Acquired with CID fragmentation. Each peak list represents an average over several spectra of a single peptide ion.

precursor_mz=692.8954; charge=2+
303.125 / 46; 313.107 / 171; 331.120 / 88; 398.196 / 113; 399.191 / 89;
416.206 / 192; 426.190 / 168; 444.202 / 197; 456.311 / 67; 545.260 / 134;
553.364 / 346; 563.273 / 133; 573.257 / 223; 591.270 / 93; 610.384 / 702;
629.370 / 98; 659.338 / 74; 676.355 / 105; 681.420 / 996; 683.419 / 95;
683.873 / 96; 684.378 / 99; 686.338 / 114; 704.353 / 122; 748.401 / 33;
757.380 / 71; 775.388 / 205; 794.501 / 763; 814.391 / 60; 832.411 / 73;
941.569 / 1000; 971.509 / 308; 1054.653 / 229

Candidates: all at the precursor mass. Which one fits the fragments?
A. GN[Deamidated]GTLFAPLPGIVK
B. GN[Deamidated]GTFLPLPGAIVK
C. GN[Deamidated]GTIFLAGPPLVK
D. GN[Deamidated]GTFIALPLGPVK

Option C. Count the b and y ions that match: 6 for A, 4 for B, 13 for C and 6 for D.

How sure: 99%
Interpreted peaks:
303.125: a4
313.107: b4-H2O
331.120: b4
416.206: a5
426.190: b5-H2O
444.202: b5
456.311: y4
553.364: y5
563.273: a6
573.257: b6-H2O
591.270: b6
610.384: y6
676.355: a7
681.420: y7
684.378: precursor-NH3 2+
686.338: b7-H2O
704.353: b7
757.380: b8-H2O
775.388: b8
794.501: y8
814.391: b9-H2O
832.411: b9
941.569: y9
1054.653: y10